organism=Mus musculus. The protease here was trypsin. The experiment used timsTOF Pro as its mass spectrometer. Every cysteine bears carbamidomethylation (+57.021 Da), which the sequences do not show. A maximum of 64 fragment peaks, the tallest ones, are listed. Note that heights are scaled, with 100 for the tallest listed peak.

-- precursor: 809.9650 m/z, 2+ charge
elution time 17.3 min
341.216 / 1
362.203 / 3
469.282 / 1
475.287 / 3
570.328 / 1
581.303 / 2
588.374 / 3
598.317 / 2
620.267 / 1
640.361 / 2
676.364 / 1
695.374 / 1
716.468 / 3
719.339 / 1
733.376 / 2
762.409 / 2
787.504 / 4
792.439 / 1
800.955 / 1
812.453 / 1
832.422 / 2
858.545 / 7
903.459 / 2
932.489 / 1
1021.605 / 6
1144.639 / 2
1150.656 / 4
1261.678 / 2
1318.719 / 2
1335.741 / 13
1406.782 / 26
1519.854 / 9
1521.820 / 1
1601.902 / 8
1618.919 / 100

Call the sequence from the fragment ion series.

The precursor at m/z 809.9650 with charge 2+ has a neutral mass of 1617.915 Da.

Stepping through the y ions from the C-terminus, beginning from water plus a proton (19.018):
y(n) 362.203: +343.185 = a stretch that the mass alone does not identify
y(n) 475.287: +113.084 = L/I
y(n) 588.374: +113.087 = L/I
y(n) 716.468: +128.094 = K
y(n) 787.504: +71.036 = A
y(n) 858.545: +71.041 = A
y(n) 1021.605: +163.060 = Y
y(n) 1150.656: +129.051 = E
y(n) 1335.741: +185.085 = a mass that would fit A + N, or G + Q
y(n) 1406.782: +71.041 = A
y(n) 1519.854: +113.072 = L/I
How far from the last y ion to MH+? 99.07 = V

The b ladder begins at 1.007 (a proton) and is read from the N-terminus:
b(n) 341.216: +340.209 = a stretch that the mass alone does not identify
b(n) 469.282: +128.066 = Q
b(n) 598.317: +129.035 = E
b(n) 832.422: +234.105 = a mass that would fit A + Y, or F + S, or H + P
b(n) 903.459: +71.037 = A
b(n) 1144.639: +241.180 = a mass that would fit K + L/I

Between the cleavages of b 341.216 and y 1335.741, by the precursor mass: 57.03 = G

These steps get as far as VLAGQEYAAKLL[gap 343.185], leaving the gaps open. L is written for L/I.

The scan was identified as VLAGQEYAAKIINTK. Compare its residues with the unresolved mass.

- NTK: calculated 343.186, observed 343.185
Its calculated mass is 1617.909 Da, and the precursor gives 1617.915.

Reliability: very high, 99%
Matched peaks:
m/z 341.216: b4
m/z 362.203: y3
m/z 469.282: b5
m/z 475.287: y4
m/z 570.328: a6
m/z 581.303: b6-NH3
m/z 588.374: y5
m/z 598.317: b6
m/z 695.374: y13-NH3^2
m/z 716.468: y6
m/z 787.504: y7
m/z 800.955: parent-H2O^2
m/z 832.422: b8
m/z 858.545: y8
m/z 903.459: b9
m/z 1021.605: y9
m/z 1144.639: b11
m/z 1150.656: y10
m/z 1261.678: y11-NH3
m/z 1318.719: y12-NH3
m/z 1335.741: y12
m/z 1406.782: y13
m/z 1519.854: y14
m/z 1618.919: parent